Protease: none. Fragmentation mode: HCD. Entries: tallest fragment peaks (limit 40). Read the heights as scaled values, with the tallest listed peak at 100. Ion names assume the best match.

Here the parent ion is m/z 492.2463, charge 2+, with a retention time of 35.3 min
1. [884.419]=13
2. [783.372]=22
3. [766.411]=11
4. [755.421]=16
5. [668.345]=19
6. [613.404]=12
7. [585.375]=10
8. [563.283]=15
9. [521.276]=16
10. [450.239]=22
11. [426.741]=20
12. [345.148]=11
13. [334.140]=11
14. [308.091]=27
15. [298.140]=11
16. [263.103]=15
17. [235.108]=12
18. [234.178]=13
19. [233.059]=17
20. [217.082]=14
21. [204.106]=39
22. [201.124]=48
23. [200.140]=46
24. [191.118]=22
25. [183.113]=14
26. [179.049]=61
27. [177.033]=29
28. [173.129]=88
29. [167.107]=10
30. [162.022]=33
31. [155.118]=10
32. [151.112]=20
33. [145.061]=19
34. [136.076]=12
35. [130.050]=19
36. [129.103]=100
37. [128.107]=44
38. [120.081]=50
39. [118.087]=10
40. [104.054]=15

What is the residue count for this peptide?
9 amino acid residues.

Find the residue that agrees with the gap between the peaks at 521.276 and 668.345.
The interval measures 147.069 and matches phenylalanine (F), residue mass 147.068.

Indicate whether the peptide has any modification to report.
No, there is none to report.

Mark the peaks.
* 118.09 = y(1)
* 450.24 = y(4)
* 521.28 = y(5)
* 668.35 = y(6)
* 783.37 = y(7)
* 884.42 = y(8)
* 201.12 = b(2)
* 183.11 = b(2)-H2O
* 298.14 = b(3)-H2O
* 173.13 = a(2)
* 334.14 = internal DFA
* 120.08 = Imm-F

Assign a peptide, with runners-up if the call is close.
VTDFAKTCV (0.99)

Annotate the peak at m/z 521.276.
The peak at m/z 521.276 belongs to y(5), i.e. the last 5 residues (AKTCV), charge 1+.